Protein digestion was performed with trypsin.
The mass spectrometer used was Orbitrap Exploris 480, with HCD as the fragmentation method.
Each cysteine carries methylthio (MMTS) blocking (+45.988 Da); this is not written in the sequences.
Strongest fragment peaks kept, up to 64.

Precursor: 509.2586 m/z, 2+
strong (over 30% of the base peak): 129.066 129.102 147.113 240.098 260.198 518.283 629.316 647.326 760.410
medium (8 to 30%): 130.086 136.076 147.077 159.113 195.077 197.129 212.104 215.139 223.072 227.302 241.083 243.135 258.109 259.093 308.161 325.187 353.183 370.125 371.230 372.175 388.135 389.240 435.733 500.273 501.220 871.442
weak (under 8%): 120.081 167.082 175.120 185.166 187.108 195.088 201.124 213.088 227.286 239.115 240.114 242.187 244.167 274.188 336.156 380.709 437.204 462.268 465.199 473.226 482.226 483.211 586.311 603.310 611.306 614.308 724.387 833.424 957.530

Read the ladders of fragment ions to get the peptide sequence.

Precursor neutral mass is 1016.503 Da (m/z 509.2586, charge state 2+).

y series | from C-terminus | start H2O + H+ (19.018):
y1 147.113: +128.095 = K
y2 260.198: +113.085 = L/I
y3 389.240: +129.042 = E
y4 518.283: +129.043 = E
y5 647.326: +129.043 = E
y6 760.410: +113.084 = L/I
From the final y ion to the full peptide (MH+): 257.10 = possibly A + W, or E + Q

These singly charged ions give only part of the sequence: [257.10]LEEELK. Leu and Ile weigh the same, so both are written L.

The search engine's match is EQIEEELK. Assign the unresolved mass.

Gap 257.10 -> EQ (257.101)
The peptide's calculated mass is 1016.503 Da.

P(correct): 99%
Peak annotations: y1-H2O (129.102); y1-NH3 (130.086); y1 (147.113); int(IE-CO) (215.139); b2-H2O (240.098); b2-NH3 (241.083); y2-H2O (242.187); int(IE) (243.135); b2 (258.109); int(EE) (259.093); y2 (260.198); b3-H2O (353.183); int(EEE-H2O) (370.125); y3-H2O (371.230); int(IEE) (372.175); y6++ (380.709); int(EEE) (388.135); y3 (389.240); y7-H2O++ (435.733); b4-H2O (482.226); b4-NH3 (483.211); y4-H2O (500.273); int(IEEE) (501.220); y4 (518.283); y5-H2O (629.316); y5 (647.326); y6 (760.410); y7-NH3 (871.442)